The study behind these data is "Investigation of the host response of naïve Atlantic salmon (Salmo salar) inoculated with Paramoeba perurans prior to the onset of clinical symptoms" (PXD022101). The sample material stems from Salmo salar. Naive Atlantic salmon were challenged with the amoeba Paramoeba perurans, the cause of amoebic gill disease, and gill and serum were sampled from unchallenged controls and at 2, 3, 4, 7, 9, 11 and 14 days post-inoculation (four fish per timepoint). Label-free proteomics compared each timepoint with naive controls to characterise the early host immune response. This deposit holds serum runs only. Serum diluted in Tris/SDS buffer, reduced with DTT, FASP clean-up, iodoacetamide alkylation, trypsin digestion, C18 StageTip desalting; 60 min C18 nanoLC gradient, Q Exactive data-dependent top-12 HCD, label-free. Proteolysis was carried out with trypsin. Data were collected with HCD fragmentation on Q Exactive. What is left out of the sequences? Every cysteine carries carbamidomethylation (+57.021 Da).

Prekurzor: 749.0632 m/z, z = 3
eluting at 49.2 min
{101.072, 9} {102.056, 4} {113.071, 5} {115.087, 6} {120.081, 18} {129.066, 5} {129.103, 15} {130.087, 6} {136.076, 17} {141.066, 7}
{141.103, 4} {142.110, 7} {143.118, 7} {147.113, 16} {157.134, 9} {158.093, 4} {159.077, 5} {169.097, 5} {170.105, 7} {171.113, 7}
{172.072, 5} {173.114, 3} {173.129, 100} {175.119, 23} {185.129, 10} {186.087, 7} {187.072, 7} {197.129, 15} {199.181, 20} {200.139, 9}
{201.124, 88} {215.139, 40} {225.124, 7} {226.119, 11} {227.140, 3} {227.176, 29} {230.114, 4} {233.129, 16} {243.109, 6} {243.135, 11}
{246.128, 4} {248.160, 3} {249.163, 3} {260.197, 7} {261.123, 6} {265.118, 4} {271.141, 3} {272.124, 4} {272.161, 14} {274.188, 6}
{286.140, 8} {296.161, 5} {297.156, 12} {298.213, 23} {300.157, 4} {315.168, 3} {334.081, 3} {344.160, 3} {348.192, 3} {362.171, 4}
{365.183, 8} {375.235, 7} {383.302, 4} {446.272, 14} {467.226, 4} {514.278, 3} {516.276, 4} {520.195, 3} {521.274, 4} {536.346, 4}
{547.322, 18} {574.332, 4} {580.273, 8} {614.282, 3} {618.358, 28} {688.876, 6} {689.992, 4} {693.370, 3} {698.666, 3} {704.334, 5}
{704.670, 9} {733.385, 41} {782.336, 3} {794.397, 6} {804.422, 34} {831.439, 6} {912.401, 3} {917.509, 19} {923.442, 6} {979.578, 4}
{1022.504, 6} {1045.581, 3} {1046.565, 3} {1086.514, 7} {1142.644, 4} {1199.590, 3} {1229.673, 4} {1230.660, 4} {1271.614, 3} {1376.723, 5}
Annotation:
147.113	y1
260.197	y2
536.346	y4
979.578	y8
1142.644	y9
1229.673	y10
1376.723	y11
688.876	y11²⁺
831.439	y14²⁺
243.135	b2
129.103	y1-H2O
130.087	y1-NH3
225.124	b2-H2O
296.161	b3-H2O
467.226	b5-H2O
1086.514	b11-NH3
102.056	a1
215.139	a2
120.081	Imm-F
136.076	Imm-Y
Rank 1: ELANGVDAVFSYSDKIYIIK (90%)
Chemical formula: C104H161N23O32 | Monoisotopic mass: 2244.1678 Da | Explained intensity: 19% | Cleavages seen: 9 of 19 | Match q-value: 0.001 | From protein: Hemopexin (hpxb, A0A1S3MVQ2) | Protein positions: 297-316